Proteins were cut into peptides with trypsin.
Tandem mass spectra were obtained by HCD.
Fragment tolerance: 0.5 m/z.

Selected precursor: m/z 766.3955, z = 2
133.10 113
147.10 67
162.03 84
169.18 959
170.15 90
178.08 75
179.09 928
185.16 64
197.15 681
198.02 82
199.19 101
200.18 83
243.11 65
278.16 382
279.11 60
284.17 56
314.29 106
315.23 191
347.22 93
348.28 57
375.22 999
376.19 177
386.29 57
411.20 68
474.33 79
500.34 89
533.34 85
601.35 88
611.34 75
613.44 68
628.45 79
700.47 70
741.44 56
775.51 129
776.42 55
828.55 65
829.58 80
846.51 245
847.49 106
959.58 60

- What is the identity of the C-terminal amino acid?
  C, that is, cysteine.

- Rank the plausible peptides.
  FAQGEIEAIVVPVC(cam) [high]

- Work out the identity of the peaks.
  179.09 y1; 278.16 y2; 347.22 b3; 375.22 y3; 376.19 y3 13C; 386.29 b4-H2O; 474.33 y4; 533.34 b5; 628.45 b6-H2O; 775.51 b7; 776.42 b7 13C; 828.55 b8-H2O; 829.58 b8-NH3; 846.51 b8; 847.49 b8 13C; 959.58 b9